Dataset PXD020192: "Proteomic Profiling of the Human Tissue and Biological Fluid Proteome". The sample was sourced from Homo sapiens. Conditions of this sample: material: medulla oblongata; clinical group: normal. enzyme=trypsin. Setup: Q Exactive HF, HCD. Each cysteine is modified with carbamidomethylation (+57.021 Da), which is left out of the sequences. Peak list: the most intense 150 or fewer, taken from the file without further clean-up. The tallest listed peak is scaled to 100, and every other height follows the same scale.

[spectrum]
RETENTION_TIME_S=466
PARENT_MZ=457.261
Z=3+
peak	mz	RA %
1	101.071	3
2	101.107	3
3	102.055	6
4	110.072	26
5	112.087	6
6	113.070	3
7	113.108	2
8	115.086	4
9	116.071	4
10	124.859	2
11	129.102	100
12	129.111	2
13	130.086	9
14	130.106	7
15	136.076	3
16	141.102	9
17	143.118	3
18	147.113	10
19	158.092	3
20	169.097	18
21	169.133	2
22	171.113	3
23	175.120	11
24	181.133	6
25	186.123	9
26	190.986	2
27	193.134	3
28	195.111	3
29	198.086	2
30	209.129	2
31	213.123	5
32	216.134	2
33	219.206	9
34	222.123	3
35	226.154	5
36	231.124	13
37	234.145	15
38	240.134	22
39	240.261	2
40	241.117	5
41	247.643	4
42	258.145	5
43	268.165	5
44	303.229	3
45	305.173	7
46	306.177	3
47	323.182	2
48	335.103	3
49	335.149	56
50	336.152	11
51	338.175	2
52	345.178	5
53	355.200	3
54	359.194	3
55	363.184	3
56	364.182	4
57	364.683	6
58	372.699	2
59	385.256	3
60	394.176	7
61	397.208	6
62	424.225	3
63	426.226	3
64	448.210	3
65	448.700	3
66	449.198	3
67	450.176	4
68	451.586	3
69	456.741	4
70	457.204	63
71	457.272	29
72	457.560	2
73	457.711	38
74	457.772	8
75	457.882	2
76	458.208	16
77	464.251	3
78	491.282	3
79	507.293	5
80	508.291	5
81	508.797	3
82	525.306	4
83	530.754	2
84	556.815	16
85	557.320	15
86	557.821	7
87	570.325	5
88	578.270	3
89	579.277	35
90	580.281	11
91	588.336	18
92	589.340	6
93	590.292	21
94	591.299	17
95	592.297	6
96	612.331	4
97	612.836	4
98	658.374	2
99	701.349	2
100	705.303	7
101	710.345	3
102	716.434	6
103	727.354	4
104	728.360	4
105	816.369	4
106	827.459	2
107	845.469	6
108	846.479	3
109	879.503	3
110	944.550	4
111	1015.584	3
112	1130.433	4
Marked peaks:
147.11,y1
234.15,y2
363.18,y3
491.28,y4
588.34,y5
716.43,y6
845.47,y7
944.55,y8
1015.58,y9
508.29,y9²⁺
556.82,y10²⁺
258.15,b2
355.20,b3
525.31,b5
879.50,b8
612.33,b11²⁺
129.10,y1-H2O
130.09,y1-NH3
216.13,y2-H2O
345.18,y3-H2O
570.33,y5-H2O
827.46,y7-H2O
240.13,b2-H2O
241.12,b2-NH3
338.18,b3-NH3
169.10,b3-H2O²⁺
507.29,b5-H2O
101.11,a1
451.59,p-NH3³⁺
268.17,internal PAV
397.21,internal EPAV
102.06,imm. E
130.11,y1-H2O iso1
508.80,y9²⁺ iso1
557.32,y10²⁺ iso1
557.82,y10²⁺ iso2
589.34,y5 iso1
612.84,b11²⁺ iso1
846.48,y7 iso1
Leading candidate: KEPAVEKPKESK [99%]
Modified residues: none; Formula: C60H104N16O20; Calculated monoisotopic mass: 1368.7613 Da; Share of listed intensity explained: 38%; Cleavages seen: 10 of 11; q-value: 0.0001; Protein: Neurofilament heavy polypeptide (NEFH, P12036); Residues: 878-889; Protein's organism: Homo sapiens; Residues the ladder does not order: K1-E2